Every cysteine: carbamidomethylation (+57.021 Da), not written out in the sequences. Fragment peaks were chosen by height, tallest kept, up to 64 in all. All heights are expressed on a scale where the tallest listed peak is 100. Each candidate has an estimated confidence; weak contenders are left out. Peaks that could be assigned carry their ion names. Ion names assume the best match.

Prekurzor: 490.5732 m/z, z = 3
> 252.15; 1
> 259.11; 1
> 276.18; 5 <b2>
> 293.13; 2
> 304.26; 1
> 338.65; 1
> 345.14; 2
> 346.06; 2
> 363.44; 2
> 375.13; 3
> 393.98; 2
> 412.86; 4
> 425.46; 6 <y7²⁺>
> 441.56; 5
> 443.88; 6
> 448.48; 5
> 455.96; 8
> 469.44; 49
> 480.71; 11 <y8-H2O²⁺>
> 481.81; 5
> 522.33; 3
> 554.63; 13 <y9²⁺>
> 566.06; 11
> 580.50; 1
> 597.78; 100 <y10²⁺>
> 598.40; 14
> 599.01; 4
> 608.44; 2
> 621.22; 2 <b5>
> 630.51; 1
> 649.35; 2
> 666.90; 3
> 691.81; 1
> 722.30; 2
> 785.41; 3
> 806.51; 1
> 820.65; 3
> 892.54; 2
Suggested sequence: FKSEEQAM[+15.9949]KAER 0.99
Mods: oxidation on M8
Molecular formula: C61H100N18O22S
Bond coverage: 3 of 11
Protein match: RNA-binding protein 12B (RBM12B, Q8IXT5)
Protein's organism: Homo sapiens
Measured neutral mass: 1468.698 Da

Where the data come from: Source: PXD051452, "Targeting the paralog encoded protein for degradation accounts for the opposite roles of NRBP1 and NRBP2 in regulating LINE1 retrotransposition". The analysed material came from Homo sapiens. Recorded for this sample: strain: MCF-7; material: cells; extract: immunoprecipitate, in-gel trypsin digest. The proteins underwent trypsin digestion. Fragment m/z values are accurate only to about 0.5.